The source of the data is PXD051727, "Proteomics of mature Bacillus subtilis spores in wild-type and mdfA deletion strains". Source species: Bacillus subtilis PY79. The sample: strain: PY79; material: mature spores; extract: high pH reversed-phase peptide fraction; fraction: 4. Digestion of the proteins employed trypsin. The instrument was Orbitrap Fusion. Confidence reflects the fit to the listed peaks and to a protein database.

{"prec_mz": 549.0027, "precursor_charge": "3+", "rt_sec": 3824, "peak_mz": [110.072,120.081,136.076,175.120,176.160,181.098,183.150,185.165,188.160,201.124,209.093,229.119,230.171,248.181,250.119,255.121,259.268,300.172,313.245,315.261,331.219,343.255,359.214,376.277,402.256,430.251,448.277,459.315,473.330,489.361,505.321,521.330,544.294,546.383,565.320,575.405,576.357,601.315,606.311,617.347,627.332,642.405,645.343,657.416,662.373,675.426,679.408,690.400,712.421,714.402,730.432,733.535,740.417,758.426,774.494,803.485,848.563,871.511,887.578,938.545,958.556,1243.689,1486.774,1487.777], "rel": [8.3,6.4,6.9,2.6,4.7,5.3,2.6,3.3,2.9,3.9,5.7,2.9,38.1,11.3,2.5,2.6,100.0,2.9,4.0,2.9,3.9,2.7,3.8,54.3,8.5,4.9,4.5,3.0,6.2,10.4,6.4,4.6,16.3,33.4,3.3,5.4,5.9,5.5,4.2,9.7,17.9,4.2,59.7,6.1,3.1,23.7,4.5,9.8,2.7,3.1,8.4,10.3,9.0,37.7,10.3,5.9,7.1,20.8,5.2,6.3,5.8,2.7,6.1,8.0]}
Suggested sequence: [TMT6plex]-EANTILVEGIK[TMT6plex] (99%)
Modifications: a TMT 6/10/11-plex tag on the N-terminus and a TMT 6/10/11-plex tag on K11
Formula: C68[13C]8H131N15[15N]2O22
Theoretical neutral mass: 1643.9864 Da
Mass error: -0.1 ppm
Intensity explained: 56%
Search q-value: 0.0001
Taxon: Bacillus subtilis
Measured neutral mass: 1643.986 Da
Fragment ions: 201.124: internal VE-CO | 229.119: internal VE | 230.171: intact tag | 331.219: a1 | 359.214: b1 | 376.277: y1 | 402.256: a2 | 430.251: b2 | 489.361: y2 | 544.294: b3 | 546.383: y3 | 617.347: a4 | 627.332: b4-H2O | 645.343: b4 | 657.416: y4-H2O | 675.426: y4 | 730.432: a5 | 740.417: b5-H2O | 758.426: b5 | 774.494: y5 | 871.511: b6 | 887.578: y6